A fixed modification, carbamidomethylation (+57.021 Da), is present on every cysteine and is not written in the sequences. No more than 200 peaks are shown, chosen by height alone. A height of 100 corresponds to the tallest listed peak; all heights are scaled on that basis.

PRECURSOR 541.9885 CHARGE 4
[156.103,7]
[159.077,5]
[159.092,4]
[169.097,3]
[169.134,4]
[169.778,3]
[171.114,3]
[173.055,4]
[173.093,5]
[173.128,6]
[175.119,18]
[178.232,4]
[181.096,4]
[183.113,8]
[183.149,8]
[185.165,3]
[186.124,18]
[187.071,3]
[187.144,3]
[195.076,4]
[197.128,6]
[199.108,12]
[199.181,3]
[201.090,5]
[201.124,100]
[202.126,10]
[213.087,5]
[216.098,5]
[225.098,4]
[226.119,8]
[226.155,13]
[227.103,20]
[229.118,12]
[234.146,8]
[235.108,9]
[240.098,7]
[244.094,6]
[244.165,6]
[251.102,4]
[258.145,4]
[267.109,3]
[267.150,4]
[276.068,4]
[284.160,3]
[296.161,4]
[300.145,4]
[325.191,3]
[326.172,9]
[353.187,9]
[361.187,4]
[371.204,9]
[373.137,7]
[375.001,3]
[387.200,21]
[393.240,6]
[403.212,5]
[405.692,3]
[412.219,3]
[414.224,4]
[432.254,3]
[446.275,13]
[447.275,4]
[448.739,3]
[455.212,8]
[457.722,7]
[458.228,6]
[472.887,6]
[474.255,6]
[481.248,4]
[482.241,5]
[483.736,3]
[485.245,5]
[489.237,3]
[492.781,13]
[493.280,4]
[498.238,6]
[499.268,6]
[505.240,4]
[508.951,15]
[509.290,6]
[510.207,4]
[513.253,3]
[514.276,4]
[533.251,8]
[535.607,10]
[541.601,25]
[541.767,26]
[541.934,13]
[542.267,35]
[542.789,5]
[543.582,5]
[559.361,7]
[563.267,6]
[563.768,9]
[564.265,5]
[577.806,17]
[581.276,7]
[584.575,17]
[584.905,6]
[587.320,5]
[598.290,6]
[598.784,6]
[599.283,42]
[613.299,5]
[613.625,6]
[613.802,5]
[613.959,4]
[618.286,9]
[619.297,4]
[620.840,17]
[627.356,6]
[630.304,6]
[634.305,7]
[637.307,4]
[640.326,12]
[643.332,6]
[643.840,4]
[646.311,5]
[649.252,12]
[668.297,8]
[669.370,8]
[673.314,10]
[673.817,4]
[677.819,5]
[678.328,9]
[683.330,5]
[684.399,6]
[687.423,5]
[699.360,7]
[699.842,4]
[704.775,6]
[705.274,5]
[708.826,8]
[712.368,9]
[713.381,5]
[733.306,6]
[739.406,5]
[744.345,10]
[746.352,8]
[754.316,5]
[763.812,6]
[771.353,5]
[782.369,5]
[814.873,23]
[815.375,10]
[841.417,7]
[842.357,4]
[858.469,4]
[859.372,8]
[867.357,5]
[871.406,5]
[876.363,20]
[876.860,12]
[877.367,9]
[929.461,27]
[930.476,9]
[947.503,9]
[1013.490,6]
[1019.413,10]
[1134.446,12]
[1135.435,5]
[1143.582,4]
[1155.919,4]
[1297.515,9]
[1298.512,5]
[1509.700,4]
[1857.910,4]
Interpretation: DIGKPEVEYDCDNMQHSK
Confidence: 0.99
Next best: n/a
Modifications: only the fixed ones; Formula: C89H137N25O34S2; Precursor error: +2.2 ppm; Intensity explained: 29%; Organism: Mus musculus; Order not fixed by the main ion series: D1-I2, G3-K4, P5-E6, S17-K18
Annotated peaks: a2 at 201.124, y14++ at 876.363, y14+++ at 584.575, y14++ 13C at 876.860, b6 at 640.326, y9 at 1134.446, b2 at 229.118, b4-NH3++ at 199.108, y10++ at 649.252, y8 at 1019.413, a2 13C at 202.126, y6 at 744.345, y10 at 1297.515, y14++ 13C2 at 877.367, int. PEV at 326.172, y3-H2O at 353.187, y3 at 371.204, y7 at 859.372, y2 at 234.146, int. PEVE at 455.212, y5 at 630.304, y4 at 499.268, y14+++ 13C at 584.905, y11-H2O++ at 704.775, b9-H2O at 1013.490, int. PEVEYD at 733.306, b7 at 739.406, y11-H2O++ 13C at 705.274, y4-NH3 at 482.241, y10 13C at 1298.512, y14-H2O++ at 867.357, y12-H2O++ at 754.316, y8++ at 510.207, y4-H2O at 481.248, y7-NH3 at 842.357, a3 at 258.145, int. GKPE at 412.219
Another precursor seems to contribute: DGAELPDPDR (2+, m/z 542.75): b2 at 173.055, y1 at 175.119, b3 at 244.094, b4 at 373.137, y3 at 387.200, y5 at 599.283, y6 at 712.368

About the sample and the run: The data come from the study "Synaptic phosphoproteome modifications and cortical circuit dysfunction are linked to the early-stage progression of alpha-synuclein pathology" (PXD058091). The origin of the sample is Mus musculus. For digestion, trypsin was used. Acquisition details: instrument Orbitrap Fusion Lumos, fragmentation HCD.